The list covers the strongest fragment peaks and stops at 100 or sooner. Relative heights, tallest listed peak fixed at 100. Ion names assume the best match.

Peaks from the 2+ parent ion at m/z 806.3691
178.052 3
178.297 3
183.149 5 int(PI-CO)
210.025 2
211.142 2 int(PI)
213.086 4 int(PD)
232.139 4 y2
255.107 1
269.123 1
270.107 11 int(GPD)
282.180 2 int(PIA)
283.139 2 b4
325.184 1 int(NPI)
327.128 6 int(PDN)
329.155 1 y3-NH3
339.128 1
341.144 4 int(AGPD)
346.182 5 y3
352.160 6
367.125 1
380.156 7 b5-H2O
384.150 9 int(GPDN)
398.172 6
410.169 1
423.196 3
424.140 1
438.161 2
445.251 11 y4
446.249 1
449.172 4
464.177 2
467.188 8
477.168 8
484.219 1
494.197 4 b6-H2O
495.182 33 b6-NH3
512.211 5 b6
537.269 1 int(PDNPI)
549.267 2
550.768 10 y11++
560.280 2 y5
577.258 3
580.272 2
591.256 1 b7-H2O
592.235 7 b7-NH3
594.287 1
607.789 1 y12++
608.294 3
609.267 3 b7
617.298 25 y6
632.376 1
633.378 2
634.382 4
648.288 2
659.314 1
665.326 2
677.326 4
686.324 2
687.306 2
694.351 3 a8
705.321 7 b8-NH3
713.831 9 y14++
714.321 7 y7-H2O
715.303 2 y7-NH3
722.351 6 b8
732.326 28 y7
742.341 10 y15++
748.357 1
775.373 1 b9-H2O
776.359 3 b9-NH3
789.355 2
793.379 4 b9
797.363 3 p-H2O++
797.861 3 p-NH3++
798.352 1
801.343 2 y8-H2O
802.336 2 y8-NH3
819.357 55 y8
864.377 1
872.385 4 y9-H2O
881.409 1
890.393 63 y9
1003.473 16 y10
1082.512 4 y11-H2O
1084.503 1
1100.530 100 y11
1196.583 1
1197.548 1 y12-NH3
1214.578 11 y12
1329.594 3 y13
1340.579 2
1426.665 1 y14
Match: GAGPDNPIASN[Deamidated]GDVNGR
Probability: 0.99
Modifications: deamidation on N11
Molecular formula: C64H102N22O27
Precursor mass error: -3.0 ppm
Matched intensity: 84%
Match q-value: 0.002

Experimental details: Proteins were digested with trypsin. Instrument: LTQ Orbitrap Elite (fragmentation by HCD).